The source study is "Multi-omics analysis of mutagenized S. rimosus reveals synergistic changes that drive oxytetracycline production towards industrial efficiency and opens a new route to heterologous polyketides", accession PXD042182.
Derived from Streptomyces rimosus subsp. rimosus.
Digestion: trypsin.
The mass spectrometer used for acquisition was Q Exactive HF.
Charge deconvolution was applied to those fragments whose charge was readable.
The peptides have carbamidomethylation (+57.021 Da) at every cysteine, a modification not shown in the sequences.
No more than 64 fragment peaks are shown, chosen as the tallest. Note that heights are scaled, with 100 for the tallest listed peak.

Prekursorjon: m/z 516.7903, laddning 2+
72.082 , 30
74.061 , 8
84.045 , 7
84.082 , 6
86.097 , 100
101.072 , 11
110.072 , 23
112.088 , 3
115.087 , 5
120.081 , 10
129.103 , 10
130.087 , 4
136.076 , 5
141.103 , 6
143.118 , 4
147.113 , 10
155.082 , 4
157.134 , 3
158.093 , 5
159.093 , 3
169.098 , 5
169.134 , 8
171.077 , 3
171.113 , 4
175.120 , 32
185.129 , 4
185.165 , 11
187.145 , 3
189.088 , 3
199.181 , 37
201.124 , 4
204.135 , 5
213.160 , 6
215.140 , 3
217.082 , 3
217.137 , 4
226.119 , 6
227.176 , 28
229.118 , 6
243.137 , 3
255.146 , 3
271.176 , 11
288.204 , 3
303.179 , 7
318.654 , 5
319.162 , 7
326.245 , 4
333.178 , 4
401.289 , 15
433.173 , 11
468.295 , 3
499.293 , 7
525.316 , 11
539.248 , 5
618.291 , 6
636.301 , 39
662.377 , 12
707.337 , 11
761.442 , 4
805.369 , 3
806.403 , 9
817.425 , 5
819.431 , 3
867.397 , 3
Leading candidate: ILVAPGYDGK
Confidence: secure, 99%
Mods: none
Formula: C48H77N11O14
Bonds covered: 7 of 9
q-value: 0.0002
Residues the ladder does not order: G6-Y7
Ion assignments:
72.082 , 30 [V immonium]
74.061 , 8 [n/a]
84.045 , 7 [n/a]
84.082 , 6 [K-NH3 immonium]
86.097 , 100 [L/I immonium]
101.072 , 11 [n/a]
110.072 , 23 [n/a]
112.088 , 3 [n/a]
115.087 , 5 [n/a]
120.081 , 10 [n/a]
129.103 , 10 [y1-H2O]
130.087 , 4 [y1-NH3]
136.076 , 5 [Y immonium]
141.103 , 6 [AP-CO internal]
143.118 , 4 [VA-CO internal]
147.113 , 10 [y1]
155.082 , 4 [PG internal]
157.134 , 3 [n/a]
158.093 , 5 [n/a]
159.093 , 3 [n/a]
169.098 , 5 [AP internal]
169.134 , 8 [n/a]
171.077 , 3 [n/a]
171.113 , 4 [VA internal]
175.120 , 32 [n/a]
185.129 , 4 [n/a]
185.165 , 11 [LV-CO internal]
187.145 , 3 [n/a]
189.088 , 3 [n/a]
199.181 , 37 [a2]
201.124 , 4 [n/a]
204.135 , 5 [y2]
213.160 , 6 [LV internal]
215.140 , 3 [n/a]
217.082 , 3 [n/a]
217.137 , 4 [n/a]
226.119 , 6 [APG internal]
227.176 , 28 [b2]
229.118 , 6 [n/a]
243.137 , 3 [n/a]
255.146 , 3 [n/a]
271.176 , 11 [n/a]
288.204 , 3 [n/a]
303.179 , 7 [n/a]
318.654 , 5 [y6 2+]
319.162 , 7 [y3]
326.245 , 4 [b3]
333.178 , 4 [n/a]
401.289 , 15 [n/a]
433.173 , 11 [PGYD internal]
468.295 , 3 [n/a]
499.293 , 7 [n/a]
525.316 , 11 [n/a]
539.248 , 5 [y5]
618.291 , 6 [y6-H2O]
636.301 , 39 [y6]
662.377 , 12 [n/a]
707.337 , 11 [y7]
761.442 , 4 [n/a]
805.369 , 3 [n/a]
806.403 , 9 [y8]
817.425 , 5 [n/a]
819.431 , 3 [n/a]
867.397 , 3 [n/a]